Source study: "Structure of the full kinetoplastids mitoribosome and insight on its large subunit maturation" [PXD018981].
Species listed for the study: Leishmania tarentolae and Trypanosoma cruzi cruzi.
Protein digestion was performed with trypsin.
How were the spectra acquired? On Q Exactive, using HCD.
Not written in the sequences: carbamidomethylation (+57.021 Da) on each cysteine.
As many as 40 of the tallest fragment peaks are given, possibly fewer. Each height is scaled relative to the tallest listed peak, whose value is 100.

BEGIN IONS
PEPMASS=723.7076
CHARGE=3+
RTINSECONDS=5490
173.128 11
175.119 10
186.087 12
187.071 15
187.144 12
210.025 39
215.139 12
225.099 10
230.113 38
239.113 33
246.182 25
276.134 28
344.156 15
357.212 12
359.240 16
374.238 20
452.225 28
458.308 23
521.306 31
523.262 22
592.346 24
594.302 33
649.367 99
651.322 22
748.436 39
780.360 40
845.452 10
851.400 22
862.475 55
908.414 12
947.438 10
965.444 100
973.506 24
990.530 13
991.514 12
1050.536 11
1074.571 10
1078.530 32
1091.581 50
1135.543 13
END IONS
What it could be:
#1 HTNVAAGEAGGITQNVGAFQVK 99%
Chemical formula: C93H149N29O31
Precursor mass error: +1.6 ppm
Cleavages seen: 18 of 21
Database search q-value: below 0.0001
Taxon: Leishmania tarentolae
Observed mass: 2168.101 Da
Residues whose order the peaks leave open: H1-T2, N3-V4, V21-K22
Assignments:
246.182 → y2
374.238 → y3
521.306 → y4
592.346 → y5
649.367 → y6
748.436 → y7
862.475 → y8
990.530 → y9
1091.581 → y10
239.113 → b2
452.225 → b4
523.262 → b5
594.302 → b6
651.322 → b7
780.360 → b8
851.400 → b9
908.414 → b10
965.444 → b11
1078.530 → b12
357.212 → y3-17
845.452 → y8-17
973.506 → y9-17
1074.571 → y10-17
947.438 → b11-18
1050.536 → a12
186.087 → AGG internal
187.071 → GE internal
187.144 → IT-28 internal
215.139 → IT internal
230.113 → TQ internal
276.134 → FQ internal
344.156 → TQN internal